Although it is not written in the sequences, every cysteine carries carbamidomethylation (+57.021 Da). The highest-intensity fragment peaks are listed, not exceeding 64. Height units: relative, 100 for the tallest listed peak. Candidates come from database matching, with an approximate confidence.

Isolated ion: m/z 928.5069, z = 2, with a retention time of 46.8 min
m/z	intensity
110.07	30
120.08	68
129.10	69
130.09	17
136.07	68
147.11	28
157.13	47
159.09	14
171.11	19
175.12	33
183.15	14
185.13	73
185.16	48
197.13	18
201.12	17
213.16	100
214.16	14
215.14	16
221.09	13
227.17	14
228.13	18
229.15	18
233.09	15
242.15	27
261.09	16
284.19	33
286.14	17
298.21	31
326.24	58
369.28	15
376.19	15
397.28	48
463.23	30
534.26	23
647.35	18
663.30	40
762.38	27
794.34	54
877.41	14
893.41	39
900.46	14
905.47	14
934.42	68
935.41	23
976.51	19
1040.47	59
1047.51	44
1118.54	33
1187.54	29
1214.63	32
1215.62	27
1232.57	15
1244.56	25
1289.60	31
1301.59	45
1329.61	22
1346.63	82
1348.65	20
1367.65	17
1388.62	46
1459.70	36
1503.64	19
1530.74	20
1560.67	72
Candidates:
1. IVLALGGNALGDDLAGQMK 90%
Modified residues: none
Formula: C80H138N22O26S
Calculated mass: 1854.9873 Da
Intensity explained: 45%
Backbone bonds with an ion: 15 of 18
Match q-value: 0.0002
Matched peaks: y1-H2O (129.10), y1-NH3 (130.09), y1 (147.11), a2 (185.16), b2 (213.16), int LGG (228.13), int ALG (242.15), int VLA (284.19), int LGD (286.14), b3 (326.24), a4 (369.28), b4 (397.28), y4 (463.23), y5 (534.26), y6 (647.35), y7 (762.38), y8 (877.41), y9 (934.42), y10 (1047.51), y11 (1118.54), y12 (1232.57), y13 (1289.60), y14-NH3 (1329.61), y14 (1346.63), y15 (1459.70), y16 (1530.74)
Looks chimeric with: ALLGDSGGFFVMGTEGSGR (2+, m/z 929.43): y1 (175.12), b2 (185.13), b3 (298.21), y4 (376.19), y7 (663.30), y8 (794.34), y9 (893.41), y10 (1040.47), y11 (1187.54), y12 (1244.56), y13 (1301.59), y14 (1388.62), y15 (1503.64), y16 (1560.67)

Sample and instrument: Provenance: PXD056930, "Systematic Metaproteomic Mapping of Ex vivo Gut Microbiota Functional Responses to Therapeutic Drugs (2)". Protein cleavage by trypsin. Acquisition: HCD on Orbitrap Exploris 480.